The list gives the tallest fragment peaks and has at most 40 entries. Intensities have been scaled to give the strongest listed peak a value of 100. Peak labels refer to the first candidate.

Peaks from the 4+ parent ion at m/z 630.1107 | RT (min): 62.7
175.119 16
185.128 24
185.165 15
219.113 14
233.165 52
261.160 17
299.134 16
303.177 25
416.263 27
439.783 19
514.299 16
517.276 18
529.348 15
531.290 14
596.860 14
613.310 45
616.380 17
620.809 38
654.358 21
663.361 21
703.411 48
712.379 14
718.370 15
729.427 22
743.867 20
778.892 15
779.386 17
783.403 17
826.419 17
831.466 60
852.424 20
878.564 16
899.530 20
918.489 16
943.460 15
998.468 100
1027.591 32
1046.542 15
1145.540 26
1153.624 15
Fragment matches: 175.119 [y1 +R], 303.177 [y3 +GA], 416.263 [y4 +I], 529.348 [y5 +L], 616.380 [y6 +S], 703.411 [y7 +S], 831.466 [y8 +Q], 1027.591 [y10 +PV], 514.299 [y10²⁺], 663.361 [y14²⁺], 878.564 [b9], 439.783 [b9²⁺], 596.860 [b12²⁺ +LNS], 1153.624 [y12-H2O], 654.358 [y14-H2O²⁺], 299.134 [int. NSP]
Putative peptide: RKPAAVALALNSPGGSPVQSSLIGAR (confidence 0.90)
Source protein: Peptidase S49 (Pden_2309, A1B4F6); Protein positions: 47-72; Stretches of unproven order: R1-A9, L10-S12, P13-S16, P17-V18, G24-A25
Probably mixed in: IFGDNVGYAFR [z=2] - 261.160 [b2], 613.310 [y5], 712.379 [y6], 826.419 [y7], 998.468 [y9], 1145.540 [y10]

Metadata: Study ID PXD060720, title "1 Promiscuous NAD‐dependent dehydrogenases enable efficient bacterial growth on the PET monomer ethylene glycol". Species: Paracoccus denitrificans SD1. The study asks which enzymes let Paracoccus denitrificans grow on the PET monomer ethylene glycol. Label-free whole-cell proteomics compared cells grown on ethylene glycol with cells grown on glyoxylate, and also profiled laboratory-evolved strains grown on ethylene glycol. Experimental condition: material: cells. Protease used: trypsin. For these measurements the instrument was Orbitrap Exploris 480 and fragmentation was done by HCD.